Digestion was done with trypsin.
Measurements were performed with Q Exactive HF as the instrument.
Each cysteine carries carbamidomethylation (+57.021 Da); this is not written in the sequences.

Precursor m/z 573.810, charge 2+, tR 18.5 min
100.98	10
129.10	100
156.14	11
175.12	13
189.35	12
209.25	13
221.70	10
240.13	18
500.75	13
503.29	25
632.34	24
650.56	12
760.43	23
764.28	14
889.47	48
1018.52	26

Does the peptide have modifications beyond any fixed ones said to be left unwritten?
No, none to report.

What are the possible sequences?
* KEEKEAVSAR (99%)

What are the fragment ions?
ion	m/z
y1	175.12
b2-H2O	240.13
y9-H2O++	500.75
y5	503.29
y6	632.34
y7	760.43
y8	889.47
y9	1018.52

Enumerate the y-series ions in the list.
y1, y5, y6, y7, y8 and y9.

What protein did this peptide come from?
Cingulin-like protein 1 (CGNL1, Q0VF96), residues 885 to 894.

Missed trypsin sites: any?
2 in total, after K1 and K4.

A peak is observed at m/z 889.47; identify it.
The ion observed at m/z 889.47 is y8. It represents the last 8 residues (EKEAVSAR), charge 1+.